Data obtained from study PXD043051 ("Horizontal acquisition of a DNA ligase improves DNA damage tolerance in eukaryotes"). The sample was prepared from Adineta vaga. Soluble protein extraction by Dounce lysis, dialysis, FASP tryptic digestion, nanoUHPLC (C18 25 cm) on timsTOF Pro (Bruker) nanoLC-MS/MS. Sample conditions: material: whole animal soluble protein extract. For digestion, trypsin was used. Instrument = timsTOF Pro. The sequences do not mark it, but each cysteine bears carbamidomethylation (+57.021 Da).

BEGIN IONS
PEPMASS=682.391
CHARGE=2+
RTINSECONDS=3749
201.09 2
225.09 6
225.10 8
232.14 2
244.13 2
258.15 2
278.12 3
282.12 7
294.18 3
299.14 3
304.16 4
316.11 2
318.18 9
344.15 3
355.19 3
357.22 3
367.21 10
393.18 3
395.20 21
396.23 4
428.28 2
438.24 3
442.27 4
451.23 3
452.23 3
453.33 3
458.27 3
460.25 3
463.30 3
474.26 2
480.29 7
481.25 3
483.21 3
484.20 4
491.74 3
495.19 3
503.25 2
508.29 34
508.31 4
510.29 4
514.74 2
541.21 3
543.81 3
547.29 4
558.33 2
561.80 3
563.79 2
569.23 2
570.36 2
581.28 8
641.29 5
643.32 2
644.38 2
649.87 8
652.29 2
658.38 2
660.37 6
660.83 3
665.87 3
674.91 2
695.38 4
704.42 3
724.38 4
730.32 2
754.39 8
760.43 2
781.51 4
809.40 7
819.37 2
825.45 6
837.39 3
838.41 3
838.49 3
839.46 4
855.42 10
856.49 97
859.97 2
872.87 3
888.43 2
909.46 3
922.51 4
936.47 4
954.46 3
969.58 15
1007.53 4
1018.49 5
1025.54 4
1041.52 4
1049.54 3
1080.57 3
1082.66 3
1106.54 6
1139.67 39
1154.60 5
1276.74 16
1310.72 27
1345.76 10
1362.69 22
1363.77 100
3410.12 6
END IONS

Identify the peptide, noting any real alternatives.
SHGILPVLSLDGR
Match probability: 0.90
Other candidates: SHGLLPVLSLDGR - 0.10
Leucine and isoleucine cannot be told apart here.

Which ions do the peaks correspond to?
225.10 = b_2; 232.14 = y_2; 282.12 = b_3; 367.21 = a_4; 395.20 = b_4; 460.25 = y_4; 480.29 = a_5; 508.29 = b_5; 547.29 = y_5; 660.37 = y_6; 704.42 = b_7; 838.49 = y_8-H2O; 839.46 = y_8-NH3; 856.49 = y_8; 969.58 = y_9; 1082.66 = y_10; 1139.67 = y_11; 1276.74 = y_12; 1363.77 = parent

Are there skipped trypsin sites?
There are none.

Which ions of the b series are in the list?
b2, b3, b4, b5 and b7.